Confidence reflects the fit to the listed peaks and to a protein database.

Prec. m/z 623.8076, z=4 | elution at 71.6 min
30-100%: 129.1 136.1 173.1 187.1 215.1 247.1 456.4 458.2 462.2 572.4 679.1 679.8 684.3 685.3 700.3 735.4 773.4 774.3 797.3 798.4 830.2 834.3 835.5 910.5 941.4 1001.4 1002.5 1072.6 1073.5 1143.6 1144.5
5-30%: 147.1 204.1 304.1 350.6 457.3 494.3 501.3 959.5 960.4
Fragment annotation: y1 at 147.1 | y2 at 204.1 | y8 at 1001.4 | y8^2+ at 501.3 | y9 at 1072.6 | y10 at 1143.6 | y10^2+ at 572.4 | y12^2+ at 679.8 | y14^2+ at 773.4 | y15^2+ at 830.2 | b2 at 129.1 | b5 at 494.3 | b7 at 735.4 | b8 at 834.3 | imm(Y) at 136.1 | b8 13C at 835.5 | y8 13C at 1002.5 | y9 13C at 1073.5 | y10 13C at 1144.5
Proposed sequence: AGYSDKIVIGMDVAASEFYRDGK
Confidence in the match: confident
Elemental formula: C110H170N28O36S | Precursor mass error: -1.6 ppm | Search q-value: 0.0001 | Protein match: phosphopyruvate hydratase (eno1.L, Q8AVT0) | Protein's organism: Xenopus laevis | Order not shown by the fragments: A1-G2, Y3-D5, K6-I7, G10-M11, D12-V13, S16-D21

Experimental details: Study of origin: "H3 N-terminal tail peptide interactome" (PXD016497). The sample material stems from Xenopus laevis. Sample details: material: egg extract; extract: biotinylated H3.3 N-terminal tail peptide pull-down, streptavidin beads. The protease here was trypsin. Spectra from Orbitrap Fusion, fragmentation method HCD. The fragment scans are low resolution (about ±0.5 m/z).